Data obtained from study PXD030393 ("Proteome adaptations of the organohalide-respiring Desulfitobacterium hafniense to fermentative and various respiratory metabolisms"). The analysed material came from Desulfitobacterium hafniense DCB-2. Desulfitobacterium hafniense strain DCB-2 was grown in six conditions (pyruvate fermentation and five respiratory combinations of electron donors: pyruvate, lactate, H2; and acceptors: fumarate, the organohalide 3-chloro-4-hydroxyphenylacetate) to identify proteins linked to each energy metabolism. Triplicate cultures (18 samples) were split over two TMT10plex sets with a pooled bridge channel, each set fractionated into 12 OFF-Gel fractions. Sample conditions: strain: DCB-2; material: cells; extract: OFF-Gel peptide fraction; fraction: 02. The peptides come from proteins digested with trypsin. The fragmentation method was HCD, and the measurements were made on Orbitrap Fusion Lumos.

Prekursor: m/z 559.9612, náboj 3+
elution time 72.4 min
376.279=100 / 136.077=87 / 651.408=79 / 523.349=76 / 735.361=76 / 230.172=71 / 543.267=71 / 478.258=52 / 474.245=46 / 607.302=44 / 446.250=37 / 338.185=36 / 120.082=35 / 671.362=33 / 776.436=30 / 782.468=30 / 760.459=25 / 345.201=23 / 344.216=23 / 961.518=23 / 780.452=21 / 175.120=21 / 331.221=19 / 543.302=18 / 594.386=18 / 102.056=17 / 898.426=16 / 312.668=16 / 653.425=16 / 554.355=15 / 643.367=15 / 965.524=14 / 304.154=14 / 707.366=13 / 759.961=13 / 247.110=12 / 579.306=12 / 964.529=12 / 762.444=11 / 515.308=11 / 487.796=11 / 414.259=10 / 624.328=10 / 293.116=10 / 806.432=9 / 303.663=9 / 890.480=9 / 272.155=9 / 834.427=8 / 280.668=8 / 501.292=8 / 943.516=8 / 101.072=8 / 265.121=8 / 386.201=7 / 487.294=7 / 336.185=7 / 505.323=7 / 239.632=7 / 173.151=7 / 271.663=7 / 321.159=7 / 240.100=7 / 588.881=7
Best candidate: [+229.1629]-TM[+15.9949]EQYEGAFK[+229.1629]
Estimated confidence: secure, 99%
Mods: a TMT 6/10/11-plex tag on the N-terminus, oxidation on M2 and a TMT 6/10/11-plex tag on K10; Calculated monoisotopic mass: 1676.8486 Da; Precursor error: +7.9 ppm; Cleavages seen: 9 of 9; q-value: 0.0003; Protein: Basic membrane lipoprotein (Dhaf_2259, B8FSS9); Residues: 344-353; Taxon: Desulfitobacterium hafniense; Neutral mass: 1676.862 Da; Termini: one end was not made by the enzyme; Residues whose order the peaks leave open: none
Ions assigned: 101.07 = imm. Q | 102.06 = imm. E | 120.08 = imm. F | 136.08 = imm. Y | 230.17 = intact tag | 265.12 = YE-28 internal | 293.12 = YE internal | 331.22 = b1 | 376.28 = y1 | 414.26 = b2-64 | 478.26 = b2 | 523.35 = y2 | 543.30 = b3-64 | 579.31 = a3 | 594.39 = y3 | 607.30 = b3 | 651.41 = y4 | 671.36 = b4-64 | 707.37 = a4 | 735.36 = b4 | 762.44 = y5-18 | 780.45 = y5 | 834.43 = b5-64 | 898.43 = b5 | 943.52 = y6